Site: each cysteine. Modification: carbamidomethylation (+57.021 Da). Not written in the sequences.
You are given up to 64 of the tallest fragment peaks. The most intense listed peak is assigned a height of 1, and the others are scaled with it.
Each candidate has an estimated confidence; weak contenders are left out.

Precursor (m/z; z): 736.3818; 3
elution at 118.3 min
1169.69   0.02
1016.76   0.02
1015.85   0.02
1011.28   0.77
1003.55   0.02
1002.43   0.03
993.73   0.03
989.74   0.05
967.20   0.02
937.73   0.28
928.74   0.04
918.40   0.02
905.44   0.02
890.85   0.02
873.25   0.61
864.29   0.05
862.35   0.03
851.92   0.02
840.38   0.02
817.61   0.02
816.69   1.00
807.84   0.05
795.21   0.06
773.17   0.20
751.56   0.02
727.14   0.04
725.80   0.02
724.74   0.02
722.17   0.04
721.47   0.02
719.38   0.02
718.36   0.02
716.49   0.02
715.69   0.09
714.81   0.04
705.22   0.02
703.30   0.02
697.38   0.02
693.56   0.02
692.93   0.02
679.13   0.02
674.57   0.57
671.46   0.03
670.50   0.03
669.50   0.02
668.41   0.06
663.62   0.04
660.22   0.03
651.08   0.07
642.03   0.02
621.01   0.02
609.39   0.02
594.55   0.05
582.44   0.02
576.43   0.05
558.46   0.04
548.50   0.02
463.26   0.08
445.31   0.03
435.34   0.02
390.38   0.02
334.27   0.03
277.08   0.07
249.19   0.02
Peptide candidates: {"SVFEISDEINGLATK[+43.0058]AREGK": 0.55}
Matched peaks: 816.69 = y15++ | 1011.28 = y18++ | 873.25 = y16++ | 674.57 = y18+++ | 937.73 = y17++ | 773.17 = y14++ | 715.69 = y13++ | 463.26 = b4 | 651.08 = y12++ | 576.43 = b5 | 594.55 = y11++ | 558.46 = b5-H2O | 663.62 = b6 | 334.27 = b3 | 445.31 = b4-H2O

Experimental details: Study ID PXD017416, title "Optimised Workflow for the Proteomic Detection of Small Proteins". Organism of origin: Bacillus subtilis subsp. subtilis str. 168. The sample: strain: 168 trp+; material: cells; extract: Lys-C digest; method: LTQ Orbitrap Elite, CID. Fragmentation | CID. Fragment m/z values are accurate only to about 0.5.